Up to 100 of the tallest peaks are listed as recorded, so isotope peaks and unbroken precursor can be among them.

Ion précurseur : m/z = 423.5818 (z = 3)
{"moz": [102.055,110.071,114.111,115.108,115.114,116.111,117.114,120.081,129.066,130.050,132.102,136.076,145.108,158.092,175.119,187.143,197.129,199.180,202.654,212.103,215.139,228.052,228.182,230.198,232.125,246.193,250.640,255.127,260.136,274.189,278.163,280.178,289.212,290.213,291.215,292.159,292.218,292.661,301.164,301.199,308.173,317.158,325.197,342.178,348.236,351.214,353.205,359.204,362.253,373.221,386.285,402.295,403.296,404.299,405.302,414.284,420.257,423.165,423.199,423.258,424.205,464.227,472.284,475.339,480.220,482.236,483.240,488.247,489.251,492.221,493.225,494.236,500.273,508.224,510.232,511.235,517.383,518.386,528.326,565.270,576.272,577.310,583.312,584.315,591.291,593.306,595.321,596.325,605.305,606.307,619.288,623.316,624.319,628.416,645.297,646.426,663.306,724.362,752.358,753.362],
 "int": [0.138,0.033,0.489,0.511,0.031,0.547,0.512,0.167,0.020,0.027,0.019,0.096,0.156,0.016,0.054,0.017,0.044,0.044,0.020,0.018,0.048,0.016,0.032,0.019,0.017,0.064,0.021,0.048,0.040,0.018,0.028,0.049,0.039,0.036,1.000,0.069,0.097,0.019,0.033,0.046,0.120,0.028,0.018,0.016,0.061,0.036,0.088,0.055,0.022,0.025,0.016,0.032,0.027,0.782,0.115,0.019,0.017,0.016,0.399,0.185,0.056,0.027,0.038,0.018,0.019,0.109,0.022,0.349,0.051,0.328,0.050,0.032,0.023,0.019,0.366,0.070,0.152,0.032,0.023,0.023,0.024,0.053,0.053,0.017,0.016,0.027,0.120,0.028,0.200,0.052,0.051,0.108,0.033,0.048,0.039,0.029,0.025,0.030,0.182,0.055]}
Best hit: (+144.10)-YDSLEILK(+144.10), near certain
Mods: an iTRAQ 4-plex tag on the N-terminus and an iTRAQ 4-plex tag on K8
Elemental formula: C53[13C]6H97N11[15N]2O17
Monoisotopic mass: 1267.7267 Da
Matched intensity: 69%
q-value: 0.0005
From protein: Ectonucleotide pyrophosphatase/phosphodiesterase family member 1 (Enpp1, P06802)
Observed mass: 1267.724 Da
Order not fixed by the main ion series: D2-S3
Peak assignments: immonium E = 102.055, reporter ion = 114.111, reporter ion = 115.108, reporter ion = 115.114, reporter ion = 116.111, reporter ion = 117.114, immonium Y = 136.076, tag ion = 145.108, y2^2+ = 202.654, y1-NH3 = 274.189, a1 = 280.178, y1 = 291.215, y1 iso1 = 292.218, b1 = 308.173, y2 = 404.299, y2 iso1 = 405.302, y7-H2O^2+ = 472.284, a3 = 482.236, a3 iso1 = 483.240, b3-H2O = 492.221, b3-H2O iso1 = 493.225, b3 = 510.232, b3 iso1 = 511.235, y3 = 517.383, y3 iso1 = 518.386, a4 = 595.321, a4 iso1 = 596.325, b4-H2O = 605.305, b4-H2O iso1 = 606.307, b4 = 623.316, b4 iso1 = 624.319, y4-H2O = 628.416, y4 = 646.426, a5 = 724.362, b5 = 752.358, b5 iso1 = 753.362

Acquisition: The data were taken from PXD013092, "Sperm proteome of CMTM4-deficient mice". Taxonomy: Mus musculus. Conditions of this sample: material: sperm; itraq mix: Cmtm4 knockout and wild type. The protease here was trypsin. Spectrometer: Q Exactive.